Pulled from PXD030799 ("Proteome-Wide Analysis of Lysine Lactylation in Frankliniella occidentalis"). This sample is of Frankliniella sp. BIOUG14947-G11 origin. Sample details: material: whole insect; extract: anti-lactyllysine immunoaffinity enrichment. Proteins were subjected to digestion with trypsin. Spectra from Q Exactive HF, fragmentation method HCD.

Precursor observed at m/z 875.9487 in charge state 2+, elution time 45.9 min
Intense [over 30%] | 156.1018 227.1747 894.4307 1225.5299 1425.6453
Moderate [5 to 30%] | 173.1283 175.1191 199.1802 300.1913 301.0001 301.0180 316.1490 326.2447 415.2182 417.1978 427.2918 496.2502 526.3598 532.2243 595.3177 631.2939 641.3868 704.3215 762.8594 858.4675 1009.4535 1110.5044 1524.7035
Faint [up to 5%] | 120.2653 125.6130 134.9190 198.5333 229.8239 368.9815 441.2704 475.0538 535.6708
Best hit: LIVK[Lactyl]DTDPSDVGTYR
Confidence: 90%
PTMs: lactylation on K4
Chemical formula: C76H123N19O28
Calculated mass: 1749.8785 Da
Error: +2.5 ppm
Backbone bonds with an ion: 9 of 14
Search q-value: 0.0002
Source protein: Obscurin (LOC113216036, A0A9C6X593)
Protein positions: 946-960
Observed mass: 1749.883 Da
Peak annotations:
y1 +R	175.1191
y4 +GTY	496.2502
y5 +V	595.3177
y8 +PSD	894.4307
y9 +D	1009.4535
y10 +T	1110.5044
y11 +D	1225.5299
y12 +K[Lactyl]	1425.6453
y13 +V	1524.7035
y13++	762.8594
b2 +LI	227.1747
b3 +V	326.2447
b4 +K[Lactyl]	526.3598
b5 +D	641.3868
y12-H2O++	704.3215
a2	199.1802
VK[Lactyl] internal	300.1913
K[Lactyl]D internal	316.1490
VK[Lactyl]D internal	415.2182
K[Lactyl]DT internal	417.1978
K[Lactyl]DTD internal	532.2243